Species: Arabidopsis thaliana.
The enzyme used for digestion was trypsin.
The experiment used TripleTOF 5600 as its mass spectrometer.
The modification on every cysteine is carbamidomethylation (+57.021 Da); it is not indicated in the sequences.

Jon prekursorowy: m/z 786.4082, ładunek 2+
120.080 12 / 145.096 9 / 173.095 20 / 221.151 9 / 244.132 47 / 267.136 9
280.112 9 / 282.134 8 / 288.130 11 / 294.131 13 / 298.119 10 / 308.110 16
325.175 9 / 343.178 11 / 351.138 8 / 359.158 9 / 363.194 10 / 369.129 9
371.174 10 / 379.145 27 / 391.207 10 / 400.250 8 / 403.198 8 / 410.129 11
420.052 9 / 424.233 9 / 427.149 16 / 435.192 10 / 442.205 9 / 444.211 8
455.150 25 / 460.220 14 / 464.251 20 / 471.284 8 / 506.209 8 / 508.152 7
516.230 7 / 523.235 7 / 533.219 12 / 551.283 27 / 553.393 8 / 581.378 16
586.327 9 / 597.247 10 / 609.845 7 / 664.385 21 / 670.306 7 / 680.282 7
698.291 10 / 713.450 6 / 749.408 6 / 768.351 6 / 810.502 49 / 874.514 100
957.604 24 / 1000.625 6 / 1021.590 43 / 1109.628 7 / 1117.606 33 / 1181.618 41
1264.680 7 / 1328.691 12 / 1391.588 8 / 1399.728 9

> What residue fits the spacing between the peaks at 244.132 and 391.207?
Gap: 147.075 | Match: phenylalanine (F) | Residue mass: 147.068

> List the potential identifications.
TAAFCFPIISGIM(+15.99)K
P(correct): 99%
Not ruled out: none

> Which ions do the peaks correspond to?
464.251 y4, 551.283 y5 +S, 664.385 y6 +I, 874.514 y8 +PI, 1021.590 y9 +F, 1181.618 y10 +C, 1328.691 y11 +F, 1399.728 y12 +A, 173.095 b2 +TA, 244.132 b3 +A, 391.207 b4 +F, 698.291 b6 +CF, 533.219 b5-H2O, 680.282 b6-H2O, 145.096 a2, 670.306 a6, 379.145 internal AFC, 120.080 immonium F